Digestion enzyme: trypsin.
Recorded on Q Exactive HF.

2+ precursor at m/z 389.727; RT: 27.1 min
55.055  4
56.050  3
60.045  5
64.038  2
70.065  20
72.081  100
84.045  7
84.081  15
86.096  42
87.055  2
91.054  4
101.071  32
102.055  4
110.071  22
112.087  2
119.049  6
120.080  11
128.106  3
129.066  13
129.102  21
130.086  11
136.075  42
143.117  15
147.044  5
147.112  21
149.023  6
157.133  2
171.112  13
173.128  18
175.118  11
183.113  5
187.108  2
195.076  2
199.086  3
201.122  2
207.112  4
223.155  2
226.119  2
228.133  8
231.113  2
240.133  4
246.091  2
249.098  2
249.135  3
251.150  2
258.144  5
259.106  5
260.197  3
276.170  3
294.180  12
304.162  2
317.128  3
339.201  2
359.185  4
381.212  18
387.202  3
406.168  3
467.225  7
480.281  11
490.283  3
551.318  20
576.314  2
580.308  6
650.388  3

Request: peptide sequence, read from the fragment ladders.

The precursor m/z of 389.727 at charge 2+ translates to a neutral mass of 777.439 Da.

y ladder as read from the C-terminus, with water plus a proton (19.018) as the base:
y1 147.112: +128.094 = K
y2 294.180: +147.068 = F
y3 381.212: +87.032 = S
y4 480.281: +99.069 = V
y5 551.318: +71.037 = A
y6 650.388: +99.070 = V
Remaining mass between the last y ion and MH+: 128.06 = a gap, perhaps Q, or A + G

b fragments, read from the N-terminus, starting with one proton (1.007):
b 129.066: +128.059 = a gap, perhaps Q, or A + G
b 228.133: +99.067 = V

Sequence with mass gaps: [128.059 Da]VAVSFK.

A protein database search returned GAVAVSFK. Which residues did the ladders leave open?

GA accounts for the 128.059 gap (calc. 128.059).
Calculated mass 777.438 Da; observed 777.439 Da.

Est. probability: 0.99
Peak annotations: 72.081 is imm. V | 101.071 is a2 | 147.112 is y1 | 129.102 is y1-18 | 551.318 is y5 | 381.212 is y3 | 84.081 is imm. K-17 | 143.117 is int AV-28 | 129.066 is b2 | 171.112 is int AV | 294.180 is y2 | 480.281 is y4 | 130.086 is y1-17 | 120.080 is imm. F | 228.133 is b3 | 258.144 is int AVS | 60.045 is imm. S | 240.133 is int AVS-18 | 650.388 is y6 | 276.170 is y2-18 | 187.108 is int VS